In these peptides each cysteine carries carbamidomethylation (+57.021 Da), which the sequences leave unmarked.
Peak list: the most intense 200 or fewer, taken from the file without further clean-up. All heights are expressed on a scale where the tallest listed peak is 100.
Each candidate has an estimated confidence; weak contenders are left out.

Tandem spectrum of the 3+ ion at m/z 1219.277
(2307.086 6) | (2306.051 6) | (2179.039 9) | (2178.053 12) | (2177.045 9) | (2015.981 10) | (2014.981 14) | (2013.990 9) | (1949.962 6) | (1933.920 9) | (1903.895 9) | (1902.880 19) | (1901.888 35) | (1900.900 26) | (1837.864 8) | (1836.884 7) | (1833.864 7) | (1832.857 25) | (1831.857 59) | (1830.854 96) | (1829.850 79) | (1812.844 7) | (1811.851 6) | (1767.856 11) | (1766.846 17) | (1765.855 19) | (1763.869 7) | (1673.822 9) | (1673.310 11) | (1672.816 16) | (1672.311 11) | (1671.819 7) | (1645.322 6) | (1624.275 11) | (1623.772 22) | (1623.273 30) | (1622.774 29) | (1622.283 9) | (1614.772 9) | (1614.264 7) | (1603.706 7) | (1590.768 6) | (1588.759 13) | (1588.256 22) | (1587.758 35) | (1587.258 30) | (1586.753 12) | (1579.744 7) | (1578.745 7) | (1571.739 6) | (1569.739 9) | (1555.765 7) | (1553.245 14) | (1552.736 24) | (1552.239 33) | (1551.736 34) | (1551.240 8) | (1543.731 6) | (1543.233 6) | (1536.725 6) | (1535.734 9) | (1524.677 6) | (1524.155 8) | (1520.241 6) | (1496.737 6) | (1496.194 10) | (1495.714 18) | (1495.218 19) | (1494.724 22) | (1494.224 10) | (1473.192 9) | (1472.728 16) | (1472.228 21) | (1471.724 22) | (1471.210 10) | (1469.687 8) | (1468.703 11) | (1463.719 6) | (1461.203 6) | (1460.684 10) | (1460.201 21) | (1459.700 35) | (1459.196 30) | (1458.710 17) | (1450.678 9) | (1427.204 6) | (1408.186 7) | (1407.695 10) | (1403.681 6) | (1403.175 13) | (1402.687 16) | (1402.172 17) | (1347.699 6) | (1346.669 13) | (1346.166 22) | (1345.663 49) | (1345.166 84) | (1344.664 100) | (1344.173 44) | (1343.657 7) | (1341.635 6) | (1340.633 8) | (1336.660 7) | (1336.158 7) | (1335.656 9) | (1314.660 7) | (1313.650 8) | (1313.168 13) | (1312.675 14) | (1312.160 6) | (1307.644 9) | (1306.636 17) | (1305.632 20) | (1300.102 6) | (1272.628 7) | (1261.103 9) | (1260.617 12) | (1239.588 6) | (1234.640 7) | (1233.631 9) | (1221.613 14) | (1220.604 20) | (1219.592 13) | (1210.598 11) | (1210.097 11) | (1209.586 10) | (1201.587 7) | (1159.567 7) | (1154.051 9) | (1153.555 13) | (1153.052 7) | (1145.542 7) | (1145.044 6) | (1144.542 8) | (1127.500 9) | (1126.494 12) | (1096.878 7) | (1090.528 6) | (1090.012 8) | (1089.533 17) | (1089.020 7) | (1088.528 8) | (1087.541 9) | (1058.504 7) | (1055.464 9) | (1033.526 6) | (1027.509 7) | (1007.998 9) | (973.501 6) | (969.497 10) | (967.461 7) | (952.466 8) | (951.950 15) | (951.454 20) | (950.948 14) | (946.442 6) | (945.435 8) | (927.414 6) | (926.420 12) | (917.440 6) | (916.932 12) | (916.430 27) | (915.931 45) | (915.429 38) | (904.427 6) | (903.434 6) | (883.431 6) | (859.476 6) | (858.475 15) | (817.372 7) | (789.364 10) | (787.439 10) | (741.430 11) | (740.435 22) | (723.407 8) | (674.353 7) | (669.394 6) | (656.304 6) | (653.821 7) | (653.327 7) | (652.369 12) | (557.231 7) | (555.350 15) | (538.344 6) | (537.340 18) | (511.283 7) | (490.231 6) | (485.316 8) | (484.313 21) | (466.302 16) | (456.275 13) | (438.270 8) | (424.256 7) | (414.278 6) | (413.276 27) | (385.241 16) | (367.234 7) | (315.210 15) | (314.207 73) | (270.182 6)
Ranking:
1) TIVVAANANDPATLQYLAPYTGATLAEHFM(ox)YQGK, very high, 99%
Calculated monoisotopic mass: 3654.8028 Da
Matched intensity: 63%
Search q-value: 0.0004
Protein: ATP synthase subunit alpha (atpA, P27179)
Species: Synechocystis sp.
Neutral mass: 3654.809 Da
Residues whose order the peaks leave open: T1-V3, N9-D10, P11-T13, P19-Y20, G22-A23, F29-K34
Peak identities:
y24^2 isotope 1344.664
y16 isotope 1830.854
y24^2 2nd isotope 1345.166
y16 1829.850
b3 314.207
y16 2nd isotope 1831.857
y24^2 3rd isotope 1345.663
y16^2 isotope 915.931
y24^2 1344.173
y16^2 915.429
y17 isotope 1901.888
y29^2 2nd isotope 1587.758
y14-H2O 1551.736
y30^2 2nd isotope 1623.273
y29^2 isotope 1587.258
y30^2 isotope 1622.774
b4 413.276
y16^2 2nd isotope 916.430
y17 1900.900
y16 3rd isotope 1832.857
y14-H2O isotope 1552.736
y29^2 3rd isotope 1588.256
y30^2 3rd isotope 1623.772
y27^2 isotope 1494.724
b8 740.435
b5 484.313
y17^2 isotope 951.454
y16-CH4SO 1765.855
y17 2nd isotope 1902.880
y27^2 2nd isotope 1495.218
b6-H2O 537.340
y27^2 3rd isotope 1495.714
y26^2 1458.710
y16-CH4SO isotope 1766.846
y31^2 2nd isotope 1672.816
b5-H2O 466.302
b6 555.350
y17^2 2nd isotope 951.950
b3 isotope 315.210
y18 isotope 2014.981
y17^2 950.948
y20^2 isotope 1153.555
y9 1126.494
y7 926.420
y19 isotope 2178.053
y16^2 3rd isotope 916.932
b7-NH3 652.369
y29^2 1586.753
y31^2 isotope 1672.311
y21^2 isotope 1210.097
y21^2 2nd isotope 1210.598
y16-CH4SO 2nd isotope 1767.856
y31^2 3rd isotope 1673.310
y13 1468.703
y18 2nd isotope 2015.981
y27^2 1494.224
b10 969.497
y21^2 1209.586
y6 789.364
y17 3rd isotope 1903.895
y14 1569.739
y30^2 1622.283
y19 2177.045
y8 1055.464
y19 2nd isotope 2179.039
y13-H2O 1450.678
y20^2 2nd isotope 1154.051
y24-NH3^2 1335.656
y9 isotope 1127.500
y18 2013.990
b5 isotope 485.316
y20-NH3^2 1144.542
b8-NH3 723.407
y11 1340.633
y28^2 1551.240
y17-CH4SO 1836.884
y31^2 1671.819
int PATLQY 674.353
y20^2 1153.052
y20-NH3^2 2nd isotope 1145.542
y16-H2O isotope 1812.844
y24-NH3^2 2nd isotope 1336.660
y24-NH3^2 isotope 1336.158
b6-H2O isotope 538.344
y10 1239.588
int PYTGA 490.231
int VVA 270.182
y24-CH4SO^2 1312.160
y16-CH4SO^2 883.431
b7 669.394
y11 isotope 1341.635
y20-NH3^2 isotope 1145.044
y16-H2O 1811.851
b4 isotope 414.278

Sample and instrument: The material is from Synechocystis sp. PCC 6803 substr. GT-S. Experimental condition: treatment: BS3 chemical cross-linking. Proteolysis: trypsin. Analysis was carried out on Q Exactive HF.